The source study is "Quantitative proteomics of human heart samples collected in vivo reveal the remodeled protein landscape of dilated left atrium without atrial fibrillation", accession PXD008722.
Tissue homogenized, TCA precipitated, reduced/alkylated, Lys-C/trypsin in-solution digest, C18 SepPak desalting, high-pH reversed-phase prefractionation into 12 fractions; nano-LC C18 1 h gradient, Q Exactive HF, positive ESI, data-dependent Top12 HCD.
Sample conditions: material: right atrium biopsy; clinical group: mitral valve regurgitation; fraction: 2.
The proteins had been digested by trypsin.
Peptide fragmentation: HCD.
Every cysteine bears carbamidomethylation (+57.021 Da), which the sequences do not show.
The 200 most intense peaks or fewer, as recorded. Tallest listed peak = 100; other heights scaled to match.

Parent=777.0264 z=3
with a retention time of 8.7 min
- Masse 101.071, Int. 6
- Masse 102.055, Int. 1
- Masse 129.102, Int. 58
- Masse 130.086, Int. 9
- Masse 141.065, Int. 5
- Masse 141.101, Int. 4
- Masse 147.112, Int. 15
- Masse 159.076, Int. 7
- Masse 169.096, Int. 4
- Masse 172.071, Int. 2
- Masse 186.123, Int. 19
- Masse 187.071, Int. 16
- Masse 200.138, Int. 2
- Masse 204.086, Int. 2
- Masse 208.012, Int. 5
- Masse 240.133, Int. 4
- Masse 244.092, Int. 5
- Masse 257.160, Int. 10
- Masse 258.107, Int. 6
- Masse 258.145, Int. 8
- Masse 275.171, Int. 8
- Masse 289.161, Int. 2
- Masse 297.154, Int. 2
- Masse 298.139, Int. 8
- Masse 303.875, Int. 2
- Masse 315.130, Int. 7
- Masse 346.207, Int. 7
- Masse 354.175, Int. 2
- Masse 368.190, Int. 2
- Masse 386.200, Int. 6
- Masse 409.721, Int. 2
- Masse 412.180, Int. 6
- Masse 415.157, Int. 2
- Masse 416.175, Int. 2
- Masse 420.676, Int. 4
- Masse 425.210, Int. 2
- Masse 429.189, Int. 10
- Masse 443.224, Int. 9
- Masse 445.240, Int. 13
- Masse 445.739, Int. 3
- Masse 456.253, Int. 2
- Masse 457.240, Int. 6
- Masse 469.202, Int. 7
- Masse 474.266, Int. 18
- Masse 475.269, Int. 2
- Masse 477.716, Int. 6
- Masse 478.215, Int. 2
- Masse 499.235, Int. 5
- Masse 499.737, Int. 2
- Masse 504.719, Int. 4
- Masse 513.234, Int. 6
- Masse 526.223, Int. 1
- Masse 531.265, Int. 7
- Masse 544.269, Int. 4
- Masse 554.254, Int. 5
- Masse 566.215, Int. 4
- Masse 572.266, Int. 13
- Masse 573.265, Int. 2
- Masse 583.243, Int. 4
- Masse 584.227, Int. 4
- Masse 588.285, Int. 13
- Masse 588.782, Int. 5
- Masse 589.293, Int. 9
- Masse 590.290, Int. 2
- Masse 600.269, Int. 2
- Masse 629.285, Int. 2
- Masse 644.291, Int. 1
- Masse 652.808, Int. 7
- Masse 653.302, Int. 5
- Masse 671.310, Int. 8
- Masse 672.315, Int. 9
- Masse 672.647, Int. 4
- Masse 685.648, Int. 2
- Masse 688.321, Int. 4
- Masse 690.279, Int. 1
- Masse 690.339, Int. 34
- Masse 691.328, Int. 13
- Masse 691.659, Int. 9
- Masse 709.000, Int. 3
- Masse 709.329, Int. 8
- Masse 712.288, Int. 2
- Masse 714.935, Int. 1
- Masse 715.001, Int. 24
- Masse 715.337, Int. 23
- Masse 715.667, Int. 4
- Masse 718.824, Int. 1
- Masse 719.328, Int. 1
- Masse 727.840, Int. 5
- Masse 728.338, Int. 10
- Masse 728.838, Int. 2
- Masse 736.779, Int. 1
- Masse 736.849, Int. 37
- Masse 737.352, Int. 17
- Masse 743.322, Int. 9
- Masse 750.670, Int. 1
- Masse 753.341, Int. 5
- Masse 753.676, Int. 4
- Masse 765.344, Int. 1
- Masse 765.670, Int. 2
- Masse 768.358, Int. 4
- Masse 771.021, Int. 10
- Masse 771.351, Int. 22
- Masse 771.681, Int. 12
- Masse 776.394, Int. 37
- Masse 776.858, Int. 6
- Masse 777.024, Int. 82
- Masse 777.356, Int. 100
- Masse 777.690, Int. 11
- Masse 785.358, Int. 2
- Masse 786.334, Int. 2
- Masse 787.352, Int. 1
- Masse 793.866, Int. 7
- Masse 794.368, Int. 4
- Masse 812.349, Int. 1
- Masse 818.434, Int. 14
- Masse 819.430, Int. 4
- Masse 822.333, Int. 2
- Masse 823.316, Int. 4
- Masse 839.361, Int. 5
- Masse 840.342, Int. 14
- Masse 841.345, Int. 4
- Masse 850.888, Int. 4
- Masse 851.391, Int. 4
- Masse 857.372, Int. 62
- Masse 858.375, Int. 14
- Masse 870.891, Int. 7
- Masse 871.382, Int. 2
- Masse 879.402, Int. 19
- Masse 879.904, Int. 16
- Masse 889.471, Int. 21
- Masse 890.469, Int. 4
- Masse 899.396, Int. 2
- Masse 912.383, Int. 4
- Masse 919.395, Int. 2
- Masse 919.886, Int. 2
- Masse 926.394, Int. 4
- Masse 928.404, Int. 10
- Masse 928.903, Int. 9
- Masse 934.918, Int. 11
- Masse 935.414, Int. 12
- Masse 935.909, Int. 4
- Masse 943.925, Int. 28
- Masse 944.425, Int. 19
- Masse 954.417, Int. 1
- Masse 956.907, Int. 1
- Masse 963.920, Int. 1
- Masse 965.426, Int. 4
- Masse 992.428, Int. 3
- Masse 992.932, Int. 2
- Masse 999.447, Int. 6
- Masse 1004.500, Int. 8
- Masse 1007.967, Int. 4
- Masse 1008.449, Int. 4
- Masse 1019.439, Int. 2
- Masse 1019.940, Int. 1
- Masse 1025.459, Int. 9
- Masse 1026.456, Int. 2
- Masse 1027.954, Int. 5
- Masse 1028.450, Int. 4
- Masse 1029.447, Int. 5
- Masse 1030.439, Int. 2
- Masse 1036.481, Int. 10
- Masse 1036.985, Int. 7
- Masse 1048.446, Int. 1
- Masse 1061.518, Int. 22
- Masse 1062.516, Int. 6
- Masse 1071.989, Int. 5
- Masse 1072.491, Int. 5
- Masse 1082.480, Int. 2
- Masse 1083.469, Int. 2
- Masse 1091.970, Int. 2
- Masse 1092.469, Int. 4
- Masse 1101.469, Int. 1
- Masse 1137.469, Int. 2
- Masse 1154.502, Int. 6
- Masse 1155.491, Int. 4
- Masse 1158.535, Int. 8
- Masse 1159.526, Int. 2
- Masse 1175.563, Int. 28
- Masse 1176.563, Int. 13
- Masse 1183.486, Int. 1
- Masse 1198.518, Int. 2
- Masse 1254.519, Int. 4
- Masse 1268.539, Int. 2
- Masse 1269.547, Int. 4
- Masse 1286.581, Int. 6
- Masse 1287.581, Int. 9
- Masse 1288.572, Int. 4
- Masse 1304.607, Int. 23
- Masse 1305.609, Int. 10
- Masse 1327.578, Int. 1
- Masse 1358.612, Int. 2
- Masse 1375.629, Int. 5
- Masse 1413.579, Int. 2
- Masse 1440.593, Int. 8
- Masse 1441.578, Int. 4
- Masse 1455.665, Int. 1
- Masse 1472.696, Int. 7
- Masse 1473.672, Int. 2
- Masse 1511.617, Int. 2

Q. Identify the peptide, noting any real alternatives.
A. ADAGKEGNNPAENGDAKTDQAQK
How sure: 0.99

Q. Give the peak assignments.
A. Imm-Q at 101.071, Imm-E at 102.055, y1-H2O at 129.102, y1-NH3 at 130.086, internal-PA-CO at 141.101, y1 at 147.112, a2 at 159.076, internal-PA at 169.096, internal-GN at 172.071, internal-GK at 186.123, b2 at 187.071, internal-AK at 200.138, internal-EN at 244.092, y2-H2O at 257.160, b3 at 258.107, y2-NH3 at 258.145, y2 at 275.171, internal-PAE at 298.139, b4 at 315.130, y3 at 346.207, internal-AGKE at 386.200, y7^2 at 409.721, internal-NPAE at 412.180, internal-EGNN at 415.157, internal-TDQA at 416.175, b9-NH3^2 at 420.676, b5-H2O at 425.210, b9^2 at 429.189, b5 at 443.224, y8^2 at 445.240, y8^2+i at 445.739, y4-H2O at 456.253, y4-NH3 at 457.240, b10-NH3^2 at 469.202, y4 at 474.266, y4+i at 475.269, b10^2 at 477.716, b10^2+i at 478.215, b11-NH3^2 at 504.719, b11^2 at 513.234, y10^2 at 531.265, a6 at 544.269, b6-H2O at 554.254, b6 at 572.266, b6+i at 573.265, internal-PAENGD at 584.227, y11^2 at 588.285, y11^2+i at 588.782, b7 at 629.285, y12-NH3^2 at 644.291, y12^2 at 652.808, y13^2 at 688.321, y6 at 690.339, y20^3 at 691.328, y20^3+i at 691.659, b15-NH3^2 at 712.288, y21^3 at 715.001, a8 at 715.337, y14-H2O^2 at 727.840, y14-NH3^2 at 728.338, y14-NH3^2+i at 728.838, y14^2 at 736.849, y14^2+i at 737.352, b8 at 743.322, y22^3 at 753.341, y22^3+i at 753.676, p-H2O^3 at 771.021, p-NH3^3 at 771.351, p-NH3^3+i at 771.681, p^3 at 777.024, p^3+i at 777.356, p^3+2i at 777.690, y15-NH3^2 at 785.358, y15^2 at 793.866, y15^2+i at 794.368, y7 at 818.434, y7+i at 819.430, b9-H2O at 839.361, b9-NH3 at 840.342, b9-NH3+i at 841.345, y16^2 at 850.888, y16^2+i at 851.391, b9 at 857.372, b9+i at 858.375, b18^2 at 870.891, y17^2 at 879.402, y17^2+i at 879.904, y8 at 889.471, y8+i at 890.469, b19-H2O^2 at 919.395, b19-NH3^2 at 919.886, b19^2 at 928.404, b19^2+i at 928.903, y18-H2O^2 at 934.918, y18-H2O^2+i at 935.414, y18-H2O^2+2i at 935.909, y18^2 at 943.925, y18^2+i at 944.425, b10 at 954.417, b20^2 at 992.428, b20^2+i at 992.932, y9 at 1004.500, y19^2 at 1007.967, b21-NH3^2 at 1019.439, b21-NH3^2+i at 1019.940, b11 at 1025.459, b11+i at 1026.456, b21^2 at 1027.954, b21^2+i at 1028.450, y20^2 at 1036.481, y20^2+i at 1036.985, y10 at 1061.518, y10+i at 1062.516, b22-NH3^2 at 1083.469, b22^2 at 1091.970, b22^2+i at 1092.469, b12-NH3 at 1137.469, b12 at 1154.502, y11-NH3 at 1158.535, y11 at 1175.563, y11+i at 1176.563, b13 at 1268.539, y12-NH3 at 1287.581, y12 at 1304.607, y12+i at 1305.609, y13-NH3 at 1358.612, y13 at 1375.629, b15 at 1440.593, y14-NH3 at 1455.665, y14 at 1472.696, b16 at 1511.617